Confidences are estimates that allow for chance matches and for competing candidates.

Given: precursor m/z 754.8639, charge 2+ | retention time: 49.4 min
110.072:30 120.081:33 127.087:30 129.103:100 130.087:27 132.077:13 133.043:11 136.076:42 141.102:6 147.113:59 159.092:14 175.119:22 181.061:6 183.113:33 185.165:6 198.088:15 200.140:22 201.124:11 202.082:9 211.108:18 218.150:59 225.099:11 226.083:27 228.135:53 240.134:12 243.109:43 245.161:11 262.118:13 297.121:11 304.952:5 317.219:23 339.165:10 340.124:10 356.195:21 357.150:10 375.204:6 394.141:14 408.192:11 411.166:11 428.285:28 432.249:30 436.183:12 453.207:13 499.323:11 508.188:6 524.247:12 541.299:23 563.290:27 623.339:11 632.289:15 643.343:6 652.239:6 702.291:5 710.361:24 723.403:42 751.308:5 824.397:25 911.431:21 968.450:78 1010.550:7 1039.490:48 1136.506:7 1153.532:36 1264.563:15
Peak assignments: {"y1": 147.113, "y2": 218.150, "y3": 317.219, "y4": 432.249, "y5": 563.290, "y6": 710.361, "y7": 824.397, "y8": 911.431, "y9": 968.450, "y10": 1039.490, "y11": 1153.532, "b2": 228.135, "b3": 356.195, "y1-H2O": 129.103, "y1-NH3": 130.087, "y2-NH3": 201.124, "y11-NH3": 1136.506, "y12-NH3": 1264.563, "y12-H2O^2": 632.289, "b2-NH3": 211.108, "b3-NH3": 339.165, "b4-NH3": 453.207, "b5-NH3": 524.247, "a2": 200.140, "int. SN": 202.082, "int. NQ": 243.109, "int. NF": 262.118, "int. NQN": 357.150, "int. FMD": 394.141, "int. NFMD": 508.188, "F immonium": 120.081}
Top candidate: LNQNAGSNFMDVAK
How sure: 99%
PTMs: none | Calculated mass: 1507.7089 Da | Cleavages seen: 12 of 13 | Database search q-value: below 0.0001 | Taxon: Dreissena polymorpha

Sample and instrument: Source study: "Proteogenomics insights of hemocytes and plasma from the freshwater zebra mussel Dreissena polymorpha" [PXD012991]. The sample derives from Dreissena polymorpha. Protease: trypsin. The measurements were made on Q Exactive.